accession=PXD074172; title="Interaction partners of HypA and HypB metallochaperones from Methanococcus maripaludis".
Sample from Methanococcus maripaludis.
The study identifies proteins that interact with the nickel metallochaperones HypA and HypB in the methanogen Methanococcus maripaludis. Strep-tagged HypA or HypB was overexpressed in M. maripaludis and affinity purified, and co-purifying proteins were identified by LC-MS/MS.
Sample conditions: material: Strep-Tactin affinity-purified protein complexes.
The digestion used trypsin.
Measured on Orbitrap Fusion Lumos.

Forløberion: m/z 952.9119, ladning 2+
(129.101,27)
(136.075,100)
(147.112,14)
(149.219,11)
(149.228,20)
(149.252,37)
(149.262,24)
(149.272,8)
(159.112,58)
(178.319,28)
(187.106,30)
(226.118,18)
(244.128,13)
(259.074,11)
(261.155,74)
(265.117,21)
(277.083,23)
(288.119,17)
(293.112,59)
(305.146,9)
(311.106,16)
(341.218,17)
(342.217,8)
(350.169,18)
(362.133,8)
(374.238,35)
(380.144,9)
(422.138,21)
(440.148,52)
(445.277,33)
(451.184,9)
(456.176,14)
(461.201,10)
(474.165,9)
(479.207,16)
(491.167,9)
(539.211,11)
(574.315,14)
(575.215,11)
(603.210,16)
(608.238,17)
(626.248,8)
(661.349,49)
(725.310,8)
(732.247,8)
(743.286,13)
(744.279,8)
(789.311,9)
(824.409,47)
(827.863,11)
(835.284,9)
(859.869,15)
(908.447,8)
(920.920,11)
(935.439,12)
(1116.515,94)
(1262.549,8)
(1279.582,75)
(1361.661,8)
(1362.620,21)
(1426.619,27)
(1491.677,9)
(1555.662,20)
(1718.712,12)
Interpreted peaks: 147.112 -> y1; 261.155 -> y2; 374.238 -> y3; 445.277 -> y4; 574.315 -> y5; 661.349 -> y6; 824.409 -> y7; 1116.515 -> y9; 1279.582 -> y10; 1426.619 -> y11; 1555.662 -> y12; 1718.712 -> y13; 859.869 -> y13++; 187.106 -> b2; 350.169 -> b3; 479.207 -> b4; 626.248 -> b5; 789.311 -> b6; 129.101 -> y1-H2O; 244.128 -> y2-NH3; 935.439 -> y8-H2O; 1262.549 -> y10-NH3; 1362.620 -> y11-CH4SO; 827.863 -> y13-CH4SO++; 461.201 -> b4-H2O; 608.238 -> b5-H2O; 725.310 -> b6-CH4SO; 159.112 -> a2; 259.074 -> int EM[Oxidation]-H2O; 265.117 -> int YE-CO; 277.083 -> int EM[Oxidation]; 288.119 -> int SEA; 293.112 -> int YE; 311.106 -> int M[Oxidation]Y; 362.133 -> int EYS-H2O; 380.144 -> int EYS; 422.138 -> int YEM[Oxidation]-H2O; 440.148 -> int YEM[Oxidation]; 451.184 -> int YSEA; 456.176 -> int YYE; 474.165 -> int M[Oxidation]YY; 539.211 -> int VYEM[Oxidation]; 603.210 -> int YEM[Oxidation]Y; 136.075 -> immonium Y
Proposed sequence: SVYEM[Oxidation]YYEYSEAINK
How sure: confident, 99%
Modifications: oxidation on M5 | Theoretical neutral mass: 1903.8186 Da | Backbone bonds with an ion: 12 of 14 | Measured neutral mass: 1903.809 Da | Order not shown by the fragments: S1-V2, Y7-E8